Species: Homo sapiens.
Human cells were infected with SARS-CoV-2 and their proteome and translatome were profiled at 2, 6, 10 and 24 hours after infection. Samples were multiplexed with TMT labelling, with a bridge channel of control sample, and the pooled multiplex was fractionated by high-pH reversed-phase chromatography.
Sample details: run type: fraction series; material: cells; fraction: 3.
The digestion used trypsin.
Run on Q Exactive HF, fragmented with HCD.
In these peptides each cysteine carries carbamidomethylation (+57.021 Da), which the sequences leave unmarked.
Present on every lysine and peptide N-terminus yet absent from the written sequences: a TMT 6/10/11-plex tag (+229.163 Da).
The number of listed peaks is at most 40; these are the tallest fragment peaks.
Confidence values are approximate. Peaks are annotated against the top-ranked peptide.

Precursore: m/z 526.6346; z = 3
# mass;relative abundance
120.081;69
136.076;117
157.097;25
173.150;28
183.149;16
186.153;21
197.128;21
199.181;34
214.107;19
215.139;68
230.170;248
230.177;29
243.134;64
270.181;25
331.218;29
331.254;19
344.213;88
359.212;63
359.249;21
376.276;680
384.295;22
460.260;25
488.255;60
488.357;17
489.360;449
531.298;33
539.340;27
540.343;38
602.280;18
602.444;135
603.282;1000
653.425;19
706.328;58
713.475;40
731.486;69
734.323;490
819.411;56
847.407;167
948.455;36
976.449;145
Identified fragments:
y1 +K: 376.276
y2 +L: 489.360
y3 +L: 602.444
y4 +E: 731.486
b1 +E: 359.212
b2 +E: 488.255
b3 +D: 603.282
b4 +M: 734.323
b5 +L: 847.407
b6 +E: 976.449
y1-NH3: 359.249
y4-H2O: 713.475
a1: 331.218
a2: 460.260
a4: 706.328
a5: 819.411
a6: 948.455
LE-CO internal: 215.139
LE internal: 243.134
intact tag: 230.170
Hits: {"EEDMLELLK": "high, 99%"}
Mods: only the fixed ones; Theoretical neutral mass: 1576.8788 Da; Mass error: +2.0 ppm; Cleavages seen: 8 of 8; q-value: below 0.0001; Protein: General transcription factor IIE subunit 1 (GTF2E1, P29083); Location: 45-53; Protein's organism: Homo sapiens; Stretches of unproven order: none